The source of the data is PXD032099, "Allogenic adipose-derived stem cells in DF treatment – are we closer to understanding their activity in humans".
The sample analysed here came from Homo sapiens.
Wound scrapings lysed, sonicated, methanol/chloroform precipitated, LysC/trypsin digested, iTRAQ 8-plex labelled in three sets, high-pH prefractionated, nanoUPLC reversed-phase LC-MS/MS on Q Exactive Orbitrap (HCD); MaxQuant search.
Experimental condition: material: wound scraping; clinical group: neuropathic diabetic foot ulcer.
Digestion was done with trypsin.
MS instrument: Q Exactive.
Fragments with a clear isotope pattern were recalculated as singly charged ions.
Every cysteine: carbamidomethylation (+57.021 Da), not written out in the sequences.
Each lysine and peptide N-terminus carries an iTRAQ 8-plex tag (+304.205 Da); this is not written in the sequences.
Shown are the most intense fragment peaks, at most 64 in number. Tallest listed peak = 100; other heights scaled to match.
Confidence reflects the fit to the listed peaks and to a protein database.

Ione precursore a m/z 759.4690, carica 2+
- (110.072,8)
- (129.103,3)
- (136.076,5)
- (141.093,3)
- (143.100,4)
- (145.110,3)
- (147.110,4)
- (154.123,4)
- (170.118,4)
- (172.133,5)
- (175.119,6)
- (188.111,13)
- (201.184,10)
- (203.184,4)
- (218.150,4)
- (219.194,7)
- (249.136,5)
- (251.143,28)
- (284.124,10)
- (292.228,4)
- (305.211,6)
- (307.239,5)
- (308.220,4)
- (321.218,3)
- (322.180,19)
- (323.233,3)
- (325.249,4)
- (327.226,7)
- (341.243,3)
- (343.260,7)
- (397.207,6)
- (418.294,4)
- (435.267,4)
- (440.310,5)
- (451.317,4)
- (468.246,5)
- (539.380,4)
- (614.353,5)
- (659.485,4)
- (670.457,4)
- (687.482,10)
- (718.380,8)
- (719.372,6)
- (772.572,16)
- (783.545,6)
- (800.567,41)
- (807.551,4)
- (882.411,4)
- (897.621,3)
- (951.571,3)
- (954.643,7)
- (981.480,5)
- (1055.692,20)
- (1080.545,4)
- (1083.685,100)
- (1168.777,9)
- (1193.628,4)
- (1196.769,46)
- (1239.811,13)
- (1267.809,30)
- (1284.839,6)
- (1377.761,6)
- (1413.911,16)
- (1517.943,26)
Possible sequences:
1. RLLLTAGVSAGR [40%]
Observed mass: 1516.923 Da
Peak annotations: 175.119 (y1); 305.211 (whole tag); 659.485 (a3); 670.457 (b3-NH3); 687.482 (b3); 718.380 (y8); 772.572 (a4); 783.545 (b4-NH3); 800.567 (b4); 954.643 (b6-H2O); 1517.943 (precursor)